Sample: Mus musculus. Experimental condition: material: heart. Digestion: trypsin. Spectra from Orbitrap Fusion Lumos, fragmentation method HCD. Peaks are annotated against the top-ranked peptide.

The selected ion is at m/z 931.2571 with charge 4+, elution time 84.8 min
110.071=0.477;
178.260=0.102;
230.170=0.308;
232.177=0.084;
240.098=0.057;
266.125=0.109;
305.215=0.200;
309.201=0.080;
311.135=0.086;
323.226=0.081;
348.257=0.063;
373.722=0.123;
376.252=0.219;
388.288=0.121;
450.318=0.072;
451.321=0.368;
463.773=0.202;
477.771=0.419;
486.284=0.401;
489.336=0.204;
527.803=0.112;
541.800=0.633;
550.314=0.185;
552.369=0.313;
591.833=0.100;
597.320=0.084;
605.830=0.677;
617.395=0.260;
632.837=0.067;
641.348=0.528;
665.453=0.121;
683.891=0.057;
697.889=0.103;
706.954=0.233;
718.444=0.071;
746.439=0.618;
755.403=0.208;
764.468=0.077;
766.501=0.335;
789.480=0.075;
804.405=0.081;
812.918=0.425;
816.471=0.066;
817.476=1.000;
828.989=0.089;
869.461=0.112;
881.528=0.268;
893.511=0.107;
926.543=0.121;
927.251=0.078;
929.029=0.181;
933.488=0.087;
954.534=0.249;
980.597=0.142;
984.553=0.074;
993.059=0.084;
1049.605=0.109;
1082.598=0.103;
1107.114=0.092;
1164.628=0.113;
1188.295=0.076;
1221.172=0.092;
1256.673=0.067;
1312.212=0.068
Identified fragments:
- 110.071: immonium H
- 266.125: int(HQ)
- 305.215: whole tag
- 348.257: a1
- 376.252: b1
- 451.321: y1
- 477.771: b6++
- 489.336: b2
- 541.800: b7++
- 552.369: y2
- 597.320: b8-NH3++
- 605.830: b8++
- 617.395: b3
- 632.837: b9-NH3++
- 641.348: b9++
- 665.453: y3
- 697.889: b10++
- 706.954: y7++
- 718.444: a4
- 746.439: b4
- 755.403: b11++
- 764.468: y8++
- 766.501: y4
- 789.480: a5
- 804.405: b12-NH3++
- 812.918: b12++
- 817.476: b5
- 828.989: y9++
- 869.461: b13++
- 881.528: y5
- 893.511: y10++
- 926.543: a6
- 929.029: y11++
- 933.488: b14++
- 954.534: b6
- 980.597: y6
- 984.553: y12-NH3++
- 993.059: y12++
- 1049.605: y13++
- 1082.598: b7
- 1107.114: y14++
- 1164.628: y15++
- 1221.172: y16++
- 1312.212: y18-NH3++
Plausible peptides:
* [TMTpro]-ALQEAHQQALDDLQAEEDK[TMTpro]VN[Deamidated]TLTK[TMTpro] (99%)
Modified residues: a TMTpro tag on the N-terminus, a TMTpro tag on K19, deamidation on N21 and a TMTpro tag on K25
Formula: C142[13C]21H268N36[15N]6O55
Theoretical neutral mass: 3720.9992 Da
Intensity explained: 80%
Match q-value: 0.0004
Order not fixed by the main ion series: none